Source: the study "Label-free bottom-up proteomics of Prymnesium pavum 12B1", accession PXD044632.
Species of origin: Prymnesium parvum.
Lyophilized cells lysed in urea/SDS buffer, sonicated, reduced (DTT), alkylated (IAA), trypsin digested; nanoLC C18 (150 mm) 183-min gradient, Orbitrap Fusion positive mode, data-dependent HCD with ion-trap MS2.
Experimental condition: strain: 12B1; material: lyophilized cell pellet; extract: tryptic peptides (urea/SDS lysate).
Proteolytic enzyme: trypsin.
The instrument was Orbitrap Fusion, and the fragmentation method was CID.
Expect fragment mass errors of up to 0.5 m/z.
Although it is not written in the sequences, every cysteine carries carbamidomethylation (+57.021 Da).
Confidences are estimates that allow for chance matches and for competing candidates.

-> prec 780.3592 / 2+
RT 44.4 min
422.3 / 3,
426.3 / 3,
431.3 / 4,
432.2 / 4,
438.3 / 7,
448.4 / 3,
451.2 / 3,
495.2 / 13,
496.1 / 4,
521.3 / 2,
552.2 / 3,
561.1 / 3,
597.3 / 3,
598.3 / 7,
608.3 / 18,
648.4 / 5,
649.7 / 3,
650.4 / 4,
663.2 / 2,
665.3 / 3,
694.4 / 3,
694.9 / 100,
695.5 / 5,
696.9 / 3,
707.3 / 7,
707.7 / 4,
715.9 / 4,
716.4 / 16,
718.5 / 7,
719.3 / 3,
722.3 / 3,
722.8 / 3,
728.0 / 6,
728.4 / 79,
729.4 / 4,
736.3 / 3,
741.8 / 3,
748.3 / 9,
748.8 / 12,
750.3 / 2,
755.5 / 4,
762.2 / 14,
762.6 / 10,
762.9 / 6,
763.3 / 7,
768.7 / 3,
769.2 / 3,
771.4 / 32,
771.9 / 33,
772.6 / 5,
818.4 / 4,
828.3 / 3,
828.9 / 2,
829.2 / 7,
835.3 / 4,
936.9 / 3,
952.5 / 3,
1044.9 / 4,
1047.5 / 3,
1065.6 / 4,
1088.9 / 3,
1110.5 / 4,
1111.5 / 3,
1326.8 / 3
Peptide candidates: {"FSGSAM[Oxidation]QQVLGGM[Oxidation]SK": "99%"}
Formula: C64H106N18O23S2; Calculated mass: 1558.7120 Da; Explained intensity: 19%; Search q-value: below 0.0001; Protein match: Inositol 2-dehydrogenase (AB1Y20_012288, A0AB34K2N9); Species: Prymnesium parvum
Identified fragments: 438.3 = y(4), 495.2 = y(5), 608.3 = y(6), 1110.5 = y(10), 597.3 = b(6), 952.5 = b(9), 1065.6 = b(10), 818.4 = y(8)-NH3, 1047.5 = b(10)-H2O, 422.3 = a(5), 771.4 = precursor-H2O^2+, 496.1 = y(5) isotope, 1111.5 = y(10) isotope